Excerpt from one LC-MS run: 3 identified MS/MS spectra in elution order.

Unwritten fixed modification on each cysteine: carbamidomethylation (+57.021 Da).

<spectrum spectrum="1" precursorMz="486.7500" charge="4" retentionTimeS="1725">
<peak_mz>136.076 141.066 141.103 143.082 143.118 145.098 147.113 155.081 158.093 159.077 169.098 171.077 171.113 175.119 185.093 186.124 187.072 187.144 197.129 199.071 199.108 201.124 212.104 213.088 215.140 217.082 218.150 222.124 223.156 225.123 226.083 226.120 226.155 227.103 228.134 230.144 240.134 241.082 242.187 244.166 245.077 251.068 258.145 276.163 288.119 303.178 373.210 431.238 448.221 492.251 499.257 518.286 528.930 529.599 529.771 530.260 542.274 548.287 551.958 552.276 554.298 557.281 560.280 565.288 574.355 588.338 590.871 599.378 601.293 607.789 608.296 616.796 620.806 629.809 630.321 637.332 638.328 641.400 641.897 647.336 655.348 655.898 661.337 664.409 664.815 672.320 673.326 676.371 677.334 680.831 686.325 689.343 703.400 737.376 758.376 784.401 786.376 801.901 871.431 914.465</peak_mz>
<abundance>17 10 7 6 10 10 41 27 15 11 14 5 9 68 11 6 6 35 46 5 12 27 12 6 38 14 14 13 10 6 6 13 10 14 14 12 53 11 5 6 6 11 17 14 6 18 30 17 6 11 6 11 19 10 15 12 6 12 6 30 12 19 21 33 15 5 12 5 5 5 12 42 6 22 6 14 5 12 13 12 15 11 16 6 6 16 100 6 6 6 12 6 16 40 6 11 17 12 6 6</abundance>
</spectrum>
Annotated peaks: 158.093 y1-NH3; 175.119 y1; 215.140 a2; 225.123 b2-H2O; 288.119 int(SEA); 303.178 y2; 431.238 y3; 529.771 y8^2; 542.274 y4-H2O; 560.280 y4; 565.288 y9^2; 620.806 y10-H2O^2; 629.809 y10^2; 664.815 y11-NH3^2; 673.326 y11^2; 737.376 y12^2; 801.901 y13^2
Candidates:
- ELVEKSEAVRQDEQQR (confidence 99%)

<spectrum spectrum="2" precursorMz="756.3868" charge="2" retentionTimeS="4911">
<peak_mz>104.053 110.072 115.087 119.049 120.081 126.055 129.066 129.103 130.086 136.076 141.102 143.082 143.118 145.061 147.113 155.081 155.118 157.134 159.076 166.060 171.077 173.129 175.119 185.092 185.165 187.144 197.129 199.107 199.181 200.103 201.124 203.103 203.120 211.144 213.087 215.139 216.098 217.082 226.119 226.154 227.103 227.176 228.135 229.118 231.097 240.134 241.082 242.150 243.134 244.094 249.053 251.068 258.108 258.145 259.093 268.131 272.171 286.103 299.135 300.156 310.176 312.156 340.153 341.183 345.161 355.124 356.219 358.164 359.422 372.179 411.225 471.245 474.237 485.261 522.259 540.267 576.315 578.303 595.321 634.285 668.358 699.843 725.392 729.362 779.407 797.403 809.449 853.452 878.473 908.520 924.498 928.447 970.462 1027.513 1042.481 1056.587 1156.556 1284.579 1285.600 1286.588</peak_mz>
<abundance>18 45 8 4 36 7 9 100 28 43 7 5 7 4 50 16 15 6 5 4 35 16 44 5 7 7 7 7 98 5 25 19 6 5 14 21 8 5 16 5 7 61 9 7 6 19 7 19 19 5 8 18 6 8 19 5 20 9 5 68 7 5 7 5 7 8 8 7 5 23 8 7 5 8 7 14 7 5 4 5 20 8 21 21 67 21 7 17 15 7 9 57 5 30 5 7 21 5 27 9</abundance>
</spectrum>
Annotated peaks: 104.053 immonium M; 129.103 y1-H2O; 130.086 y1-NH3; 136.076 immonium Y; 147.113 y1; 199.181 a2; 227.176 b2; 310.176 y2; 340.153 int(EEV-H2O); 356.219 b3; 358.164 int(EEV); 372.179 int(LEE); 411.225 y3; 471.245 int(LEEV); 485.261 b4; 522.259 y4-H2O; 540.267 y4; 668.358 y5; 699.843 y11^2; 797.403 y6; 928.447 y7; 1027.513 y8; 1156.556 y9; 1285.600 y10
Candidates:
- ILEEVMEKETYK (confidence 99%)

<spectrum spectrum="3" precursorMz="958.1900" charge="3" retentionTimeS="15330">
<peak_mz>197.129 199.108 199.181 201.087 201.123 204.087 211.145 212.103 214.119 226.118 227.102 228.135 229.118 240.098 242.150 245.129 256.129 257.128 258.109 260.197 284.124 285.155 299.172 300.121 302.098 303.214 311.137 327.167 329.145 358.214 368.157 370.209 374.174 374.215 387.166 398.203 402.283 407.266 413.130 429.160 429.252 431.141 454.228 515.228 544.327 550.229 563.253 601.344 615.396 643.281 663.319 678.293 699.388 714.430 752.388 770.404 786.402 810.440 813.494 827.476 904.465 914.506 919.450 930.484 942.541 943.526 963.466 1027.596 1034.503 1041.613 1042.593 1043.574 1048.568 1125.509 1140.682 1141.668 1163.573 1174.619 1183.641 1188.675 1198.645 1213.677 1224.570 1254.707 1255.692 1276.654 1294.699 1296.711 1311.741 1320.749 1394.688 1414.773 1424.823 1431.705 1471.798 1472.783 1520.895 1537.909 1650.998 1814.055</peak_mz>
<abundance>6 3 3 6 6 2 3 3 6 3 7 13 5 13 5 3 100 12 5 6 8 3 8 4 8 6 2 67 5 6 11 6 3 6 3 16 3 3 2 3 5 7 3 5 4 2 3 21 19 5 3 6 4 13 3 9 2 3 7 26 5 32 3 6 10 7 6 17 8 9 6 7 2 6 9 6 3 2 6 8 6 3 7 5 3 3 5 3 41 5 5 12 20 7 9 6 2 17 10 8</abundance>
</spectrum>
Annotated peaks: 214.119 int(AAA); 257.128 b3; 285.155 int(LGN); 300.121 int(SPD); 303.214 y2; 311.137 int(AEQ-H2O); 329.145 int(AEQ); 402.283 y3; 615.396 y5; 810.440 y7-NH3; 827.476 y7; 914.506 y8; 1027.596 y9; 1140.682 y10; 1254.707 y11; 1294.699 y12-NH3; 1311.741 y12; 1424.823 y13; 1431.705 b13-NH3; 1520.895 y14-NH3; 1537.909 y14; 1650.998 y15; 1814.055 y16
Candidates:
- [Carbamyl]-AAAAAEQQQFYLLLGNLLSPDNVVRK (confidence 90%)

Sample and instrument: The biological material was derived from Homo sapiens. The sample: material: colon mucosa biopsy (sigmoid); clinical group: ulcerative colitis (non-inflamed tissue); method: nanoLC C18, Q Exactive Plus, positive DDA, label-free. Digestion of the proteins employed trypsin. Fragmentation | HCD.